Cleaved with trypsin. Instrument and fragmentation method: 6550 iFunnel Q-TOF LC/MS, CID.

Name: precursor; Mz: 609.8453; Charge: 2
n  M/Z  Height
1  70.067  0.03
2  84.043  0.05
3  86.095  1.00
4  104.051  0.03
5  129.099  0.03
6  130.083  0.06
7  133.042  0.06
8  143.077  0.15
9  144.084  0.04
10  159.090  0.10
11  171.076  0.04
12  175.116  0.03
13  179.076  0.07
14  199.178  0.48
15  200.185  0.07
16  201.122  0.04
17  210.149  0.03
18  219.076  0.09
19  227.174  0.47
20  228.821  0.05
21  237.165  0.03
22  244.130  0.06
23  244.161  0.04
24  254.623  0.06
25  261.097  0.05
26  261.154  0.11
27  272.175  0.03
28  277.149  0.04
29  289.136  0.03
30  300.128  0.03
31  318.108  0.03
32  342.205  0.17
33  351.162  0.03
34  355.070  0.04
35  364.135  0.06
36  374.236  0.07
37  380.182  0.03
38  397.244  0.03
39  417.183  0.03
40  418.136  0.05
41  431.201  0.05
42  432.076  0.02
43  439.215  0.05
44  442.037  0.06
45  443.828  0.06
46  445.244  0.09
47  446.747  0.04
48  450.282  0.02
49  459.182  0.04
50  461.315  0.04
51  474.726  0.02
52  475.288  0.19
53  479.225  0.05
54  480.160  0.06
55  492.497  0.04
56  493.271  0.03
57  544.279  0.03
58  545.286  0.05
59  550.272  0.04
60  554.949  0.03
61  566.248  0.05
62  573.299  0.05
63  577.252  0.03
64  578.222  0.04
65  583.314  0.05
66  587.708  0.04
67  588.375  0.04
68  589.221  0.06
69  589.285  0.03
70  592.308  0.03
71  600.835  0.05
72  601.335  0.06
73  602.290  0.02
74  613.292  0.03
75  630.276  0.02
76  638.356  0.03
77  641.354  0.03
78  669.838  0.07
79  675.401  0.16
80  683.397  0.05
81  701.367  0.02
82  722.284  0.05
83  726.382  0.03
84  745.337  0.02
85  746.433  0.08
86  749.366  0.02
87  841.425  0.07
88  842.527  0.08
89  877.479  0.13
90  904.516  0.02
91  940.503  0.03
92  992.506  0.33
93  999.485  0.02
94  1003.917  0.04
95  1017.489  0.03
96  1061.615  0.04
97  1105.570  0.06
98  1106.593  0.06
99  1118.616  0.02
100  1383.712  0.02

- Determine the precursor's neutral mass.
  In daltons, 1217.676, from (m/z − 1.00728) × 2.

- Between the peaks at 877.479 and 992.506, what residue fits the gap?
  The distance between the peaks is 115.027, which fits the residue mass of aspartate (D), 115.027.

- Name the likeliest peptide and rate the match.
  {"ILDMASITLNK": "99%"}

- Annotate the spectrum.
    86.095 immonium L/I
  104.051 immonium M
  199.178 a2
  201.122 int. SI
  227.174 b2
  244.130 y2-NH3
  261.154 y2
  318.108 int. DMA
  342.205 b3
  374.236 y3
  475.288 y4
  544.279 b5
  588.375 y5
  600.835 precursor-H2O++
  601.335 precursor-NH3++
  613.292 b6-H2O
  675.401 y6
  726.382 b7-H2O
  746.433 y7
  877.479 y8
  940.503 b9-H2O
  992.506 y9